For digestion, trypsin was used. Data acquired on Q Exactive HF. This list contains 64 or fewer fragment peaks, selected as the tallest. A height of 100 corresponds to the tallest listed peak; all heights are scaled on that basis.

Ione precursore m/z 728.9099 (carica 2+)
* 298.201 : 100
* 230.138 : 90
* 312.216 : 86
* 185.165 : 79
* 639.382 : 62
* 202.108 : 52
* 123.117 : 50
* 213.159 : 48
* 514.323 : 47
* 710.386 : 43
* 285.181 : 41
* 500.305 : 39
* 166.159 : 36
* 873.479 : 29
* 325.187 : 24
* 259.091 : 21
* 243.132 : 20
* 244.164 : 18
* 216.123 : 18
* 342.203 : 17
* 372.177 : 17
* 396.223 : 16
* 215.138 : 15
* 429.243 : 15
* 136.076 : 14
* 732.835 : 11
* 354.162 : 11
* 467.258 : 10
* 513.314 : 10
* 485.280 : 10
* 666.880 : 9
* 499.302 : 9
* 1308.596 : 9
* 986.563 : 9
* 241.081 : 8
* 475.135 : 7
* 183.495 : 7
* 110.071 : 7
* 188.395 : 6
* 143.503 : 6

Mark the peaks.
- a2, 185.165
- y6, 639.382
- b2, 213.159
- y8, 873.479
- internal PIN, 325.187
- y2, 244.164
- b3, 342.203
- internal LEE, 372.177
- internal APIN, 396.223
- y4, 429.243
- imm(Y), 136.076
- internal LEE-H2O, 354.162
- y9, 986.563

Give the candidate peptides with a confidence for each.
VLEELYAPINAPK
Probability correct: 99%